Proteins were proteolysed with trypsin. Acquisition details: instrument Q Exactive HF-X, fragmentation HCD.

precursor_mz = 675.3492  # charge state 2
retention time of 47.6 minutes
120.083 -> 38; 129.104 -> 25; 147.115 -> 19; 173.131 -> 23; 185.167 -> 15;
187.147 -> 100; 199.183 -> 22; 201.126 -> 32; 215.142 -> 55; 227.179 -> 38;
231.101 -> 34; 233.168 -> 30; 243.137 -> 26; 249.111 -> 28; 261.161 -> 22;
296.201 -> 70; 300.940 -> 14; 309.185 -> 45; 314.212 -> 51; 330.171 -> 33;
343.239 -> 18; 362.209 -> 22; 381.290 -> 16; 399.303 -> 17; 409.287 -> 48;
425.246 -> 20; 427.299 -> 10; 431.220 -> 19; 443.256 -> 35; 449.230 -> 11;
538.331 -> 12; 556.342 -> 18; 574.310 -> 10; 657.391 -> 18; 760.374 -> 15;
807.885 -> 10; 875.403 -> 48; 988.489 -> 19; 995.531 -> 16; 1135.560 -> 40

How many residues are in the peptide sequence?
The peptide has 12 residues.

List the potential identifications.
TIFIDADAC[Carbamidomethyl]PVK [very strong, 99%]

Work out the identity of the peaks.
immonium F 120.083 | y1-H2O 129.104 | y1 147.115 | a2 187.147 | b2 215.142 | y3 343.239 | b3 362.209 | y5 574.310 | y7 760.374 | y8 875.403 | y9 988.489 | y10 1135.560

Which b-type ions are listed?
b2 and b3.

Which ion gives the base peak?
The annotation at m/z 187.147 is a2, which stands for the first 2 residues (TI), charge 1+, minus CO.

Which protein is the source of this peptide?
UPF0178 protein CKN69_04790 (CKN69_04790, A0A2R8A3Q7, Carnobacterium divergens), residues 2 to 13.